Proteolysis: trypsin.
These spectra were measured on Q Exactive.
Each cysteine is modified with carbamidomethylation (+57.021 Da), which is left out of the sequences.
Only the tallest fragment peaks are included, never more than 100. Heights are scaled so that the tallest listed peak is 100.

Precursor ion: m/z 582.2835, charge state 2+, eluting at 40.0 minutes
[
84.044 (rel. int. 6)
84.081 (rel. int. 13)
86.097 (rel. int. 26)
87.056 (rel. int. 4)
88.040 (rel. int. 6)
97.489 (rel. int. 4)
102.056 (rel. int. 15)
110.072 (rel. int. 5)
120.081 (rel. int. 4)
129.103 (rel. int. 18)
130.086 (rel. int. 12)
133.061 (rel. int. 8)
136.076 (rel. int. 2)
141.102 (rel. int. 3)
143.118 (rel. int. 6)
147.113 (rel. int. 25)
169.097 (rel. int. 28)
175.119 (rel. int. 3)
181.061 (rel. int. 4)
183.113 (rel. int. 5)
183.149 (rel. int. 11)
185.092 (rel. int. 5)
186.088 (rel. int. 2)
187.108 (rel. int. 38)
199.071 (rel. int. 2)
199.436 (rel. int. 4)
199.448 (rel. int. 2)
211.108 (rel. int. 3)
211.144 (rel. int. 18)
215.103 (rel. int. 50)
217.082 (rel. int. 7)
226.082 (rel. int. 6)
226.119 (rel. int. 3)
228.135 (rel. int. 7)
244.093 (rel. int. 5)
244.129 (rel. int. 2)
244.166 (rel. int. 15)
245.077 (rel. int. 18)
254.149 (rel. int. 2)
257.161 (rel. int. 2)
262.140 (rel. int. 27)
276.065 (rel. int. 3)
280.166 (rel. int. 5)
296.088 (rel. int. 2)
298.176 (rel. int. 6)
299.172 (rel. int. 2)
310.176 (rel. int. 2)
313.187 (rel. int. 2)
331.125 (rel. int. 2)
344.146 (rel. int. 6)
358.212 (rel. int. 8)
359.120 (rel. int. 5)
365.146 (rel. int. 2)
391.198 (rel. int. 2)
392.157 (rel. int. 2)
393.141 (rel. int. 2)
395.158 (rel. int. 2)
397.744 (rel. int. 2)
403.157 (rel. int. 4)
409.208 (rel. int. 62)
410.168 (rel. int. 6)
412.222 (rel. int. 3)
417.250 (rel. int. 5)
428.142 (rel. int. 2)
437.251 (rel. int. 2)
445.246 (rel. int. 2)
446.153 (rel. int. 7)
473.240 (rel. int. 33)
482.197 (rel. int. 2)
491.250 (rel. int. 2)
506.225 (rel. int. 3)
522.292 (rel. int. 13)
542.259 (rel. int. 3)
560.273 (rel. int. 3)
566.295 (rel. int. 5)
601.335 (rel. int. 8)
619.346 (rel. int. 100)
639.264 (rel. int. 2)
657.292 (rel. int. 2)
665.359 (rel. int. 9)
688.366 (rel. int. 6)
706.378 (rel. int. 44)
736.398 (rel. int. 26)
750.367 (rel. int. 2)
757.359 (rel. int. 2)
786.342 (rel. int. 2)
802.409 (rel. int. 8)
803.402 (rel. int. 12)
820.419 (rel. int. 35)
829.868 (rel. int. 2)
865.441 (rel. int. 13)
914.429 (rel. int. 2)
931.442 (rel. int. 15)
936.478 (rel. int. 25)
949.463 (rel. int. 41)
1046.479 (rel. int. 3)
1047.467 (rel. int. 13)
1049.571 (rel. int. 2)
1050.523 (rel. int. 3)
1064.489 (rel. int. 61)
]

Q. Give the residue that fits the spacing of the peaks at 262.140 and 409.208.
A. Spacing 147.068 -> phenylalanine (F), residue mass 147.068.

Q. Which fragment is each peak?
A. 84.044: imm(E-H2O), 84.081: imm(K-NH3), 86.097: imm(L/I), 87.056: imm(N), 88.040: imm(D), 102.056: imm(E), 120.081: imm(F), 129.103: y1-H2O, 130.086: y1-NH3, 147.113: y1, 183.149: int(PL-CO), 185.092: int(SP), 187.108: a2, 211.144: int(PL), 215.103: b2, 217.082: int(DE-CO), 226.082: int(EN-H2O), 244.093: int(EN), 244.129: y2-H2O, 245.077: int(DE), 262.140: y2, 280.166: int(SPL-H2O), 298.176: int(SPL), 310.176: y5++, 331.125: int(ENS), 344.146: b3, 358.212: int(PLF), 359.120: int(DEN), 391.198: y3-H2O, 409.208: y3, 412.222: int(NSPL), 445.246: int(SPLF), 446.153: int(DENS), 473.240: int(PLFD), 522.292: y4, 601.335: y5-H2O, 619.346: y5, 688.366: y6-H2O, 706.378: y6, 802.409: y7-H2O, 803.402: y7-NH3, 820.419: y7, 949.463: y8, 1046.479: y9-H2O, 1047.467: y9-NH3, 1064.489: y9

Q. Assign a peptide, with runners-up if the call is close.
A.
#1 VDENSPLFDK (confident)

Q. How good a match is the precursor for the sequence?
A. The error is +1.6 ppm, given a calculated m/z of 582.2826.